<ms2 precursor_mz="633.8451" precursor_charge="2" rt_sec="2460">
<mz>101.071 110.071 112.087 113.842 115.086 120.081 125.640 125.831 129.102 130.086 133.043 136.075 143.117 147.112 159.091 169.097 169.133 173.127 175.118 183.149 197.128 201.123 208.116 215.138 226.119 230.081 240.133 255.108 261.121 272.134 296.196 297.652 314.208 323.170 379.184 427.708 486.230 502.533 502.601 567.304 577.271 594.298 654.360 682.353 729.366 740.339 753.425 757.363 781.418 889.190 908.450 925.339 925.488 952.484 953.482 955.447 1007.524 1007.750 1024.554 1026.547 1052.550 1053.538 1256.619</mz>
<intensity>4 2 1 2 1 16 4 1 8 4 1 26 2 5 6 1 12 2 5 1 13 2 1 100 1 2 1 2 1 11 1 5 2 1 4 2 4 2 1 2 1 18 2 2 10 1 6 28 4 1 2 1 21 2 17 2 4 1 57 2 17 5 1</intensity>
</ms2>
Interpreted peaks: y2 at 215.138 | y3 at 314.208 | b2 at 272.134 | b5 at 594.298 | b5++ at 297.652 | b6 at 757.363 | b6++ at 379.184 | b7++ at 427.708 | b8 at 953.482 | b9 at 1052.550 | y2-H2O at 197.128 | y3-H2O at 296.196 | b2-NH3 at 255.108 | b5-NH3 at 577.271 | b6-NH3 at 740.339 | a6 at 729.366 | a8 at 925.488 | a9 at 1024.554 | internal-PQ at 226.119 | internal-YP at 261.121 | internal-PPQ at 323.170 | internal-PPQY at 486.230 | internal-PPQYPV at 682.353 | immonium Q at 101.071 | immonium R-NH3 at 112.087 | immonium Y at 136.075
Putative IDs:
1. RDPPQYPVVPV (very strong)
PTMs: none
Chemical formula: C59H91N15O16
Calculated mass: 1265.6768 Da
Precursor mass error: -0.9 ppm
Intensity explained: 75%
Bond coverage: 6 of 10
Precursor neutral mass: 1265.676 Da

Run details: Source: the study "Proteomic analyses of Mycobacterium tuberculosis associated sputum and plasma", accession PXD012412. Organisms in this study: Mycobacterium tuberculosis and Homo sapiens. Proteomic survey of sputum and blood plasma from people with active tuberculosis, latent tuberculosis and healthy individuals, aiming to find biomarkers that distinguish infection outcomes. The sample: extract: FASP tryptic digest. Protease used: trypsin. The peptide ions were fragmented by HCD; the mass spectrometer was Q Exactive.